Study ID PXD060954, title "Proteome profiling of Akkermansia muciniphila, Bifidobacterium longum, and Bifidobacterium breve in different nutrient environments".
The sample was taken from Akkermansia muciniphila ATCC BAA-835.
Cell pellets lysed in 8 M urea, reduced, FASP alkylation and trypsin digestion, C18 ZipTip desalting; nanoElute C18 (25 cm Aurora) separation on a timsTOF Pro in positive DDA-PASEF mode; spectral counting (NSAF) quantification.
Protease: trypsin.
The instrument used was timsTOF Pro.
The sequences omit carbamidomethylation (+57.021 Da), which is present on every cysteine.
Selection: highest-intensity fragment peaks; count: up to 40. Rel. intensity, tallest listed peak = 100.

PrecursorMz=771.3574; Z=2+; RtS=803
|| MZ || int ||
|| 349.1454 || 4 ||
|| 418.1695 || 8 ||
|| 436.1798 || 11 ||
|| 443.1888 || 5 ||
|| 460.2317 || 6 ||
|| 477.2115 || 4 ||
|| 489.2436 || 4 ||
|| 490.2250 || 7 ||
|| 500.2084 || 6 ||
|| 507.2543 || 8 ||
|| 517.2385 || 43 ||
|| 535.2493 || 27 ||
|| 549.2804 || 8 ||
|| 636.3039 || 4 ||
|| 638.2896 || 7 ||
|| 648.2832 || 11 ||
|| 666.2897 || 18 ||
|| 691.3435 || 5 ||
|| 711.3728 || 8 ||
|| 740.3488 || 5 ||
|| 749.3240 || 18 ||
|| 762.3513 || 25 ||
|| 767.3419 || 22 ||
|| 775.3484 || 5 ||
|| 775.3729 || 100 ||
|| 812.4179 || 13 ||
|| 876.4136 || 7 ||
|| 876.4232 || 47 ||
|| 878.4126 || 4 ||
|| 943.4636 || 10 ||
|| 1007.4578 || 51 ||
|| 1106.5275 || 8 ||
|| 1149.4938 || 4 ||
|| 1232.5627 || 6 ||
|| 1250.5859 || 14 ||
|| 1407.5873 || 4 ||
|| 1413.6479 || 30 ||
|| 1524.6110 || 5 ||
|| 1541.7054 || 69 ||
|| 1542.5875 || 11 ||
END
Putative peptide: GAYGSVMTPEQVM(ox)R
Confidence: confident, 99%
Elemental formula: C64H104N18O22S2 | Calculated mass: 1540.7014 Da | Mass error: -0.7 ppm | Source protein: Outer membrane protein assembly factor BamA (Amuc_1053, B2UQZ4) | Protein positions: 30-43 | Organism: Akkermansia muciniphila | Order taken from the database: G1-A2, P9-E10, Q11-R14
Fragment ions:
775.3729  y(6)
1541.7054  prec
1007.4578  y(8)
876.4232  y(7)
517.2385  b(6)-18
1413.6479  y(12)
535.2493  b(6)
762.3513  prec-18^2
767.3419  b(8)
749.3240  b(8)-18
666.2897  b(7)
1250.5859  y(11)
812.4179  y(7)-64
436.1798  b(5)
648.2832  b(7)-18
943.4636  y(8)-64
418.1695  b(5)-18
711.3728  y(6)-64
549.2804  y(4)
507.2543  a(6)
1106.5275  y(9)
1232.5627  y(11)-18
349.1454  b(4)